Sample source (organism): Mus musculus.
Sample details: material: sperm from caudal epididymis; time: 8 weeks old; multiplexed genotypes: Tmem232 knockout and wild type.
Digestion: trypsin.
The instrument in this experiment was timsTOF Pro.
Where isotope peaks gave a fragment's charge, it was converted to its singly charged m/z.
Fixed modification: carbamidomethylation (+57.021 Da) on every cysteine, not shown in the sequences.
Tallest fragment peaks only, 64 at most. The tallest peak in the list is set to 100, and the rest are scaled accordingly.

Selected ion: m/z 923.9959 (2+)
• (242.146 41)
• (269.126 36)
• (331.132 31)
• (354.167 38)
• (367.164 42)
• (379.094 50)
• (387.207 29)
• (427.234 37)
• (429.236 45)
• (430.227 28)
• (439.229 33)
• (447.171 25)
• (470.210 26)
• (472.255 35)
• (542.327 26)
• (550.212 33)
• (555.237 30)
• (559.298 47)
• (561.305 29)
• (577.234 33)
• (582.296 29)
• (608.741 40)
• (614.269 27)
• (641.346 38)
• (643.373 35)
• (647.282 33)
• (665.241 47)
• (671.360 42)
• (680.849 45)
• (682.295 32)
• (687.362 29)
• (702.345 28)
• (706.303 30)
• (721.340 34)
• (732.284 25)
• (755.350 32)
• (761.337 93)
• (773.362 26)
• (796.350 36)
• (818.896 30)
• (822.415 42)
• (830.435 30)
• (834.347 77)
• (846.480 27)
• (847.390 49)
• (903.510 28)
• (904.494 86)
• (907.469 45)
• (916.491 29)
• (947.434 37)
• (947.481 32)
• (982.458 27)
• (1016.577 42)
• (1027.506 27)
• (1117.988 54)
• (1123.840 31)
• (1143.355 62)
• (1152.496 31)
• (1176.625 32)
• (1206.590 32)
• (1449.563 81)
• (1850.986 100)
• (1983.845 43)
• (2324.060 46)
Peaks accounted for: y7 = 846.480, y8 = 903.510, y9 = 1016.577, y10 = 1176.625, b3 = 242.146, b7 = 671.360, y12-17^2+ = 687.362, y15-17^2+ = 830.435, b5-18 = 439.229
Suggested sequence: VAASQLTCLGCLELIAK
Estimated confidence: 90%
Mods: only the fixed ones
Error: +4.3 ppm
Explained intensity: 12%
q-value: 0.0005
Precursor neutral mass: 1845.977 Da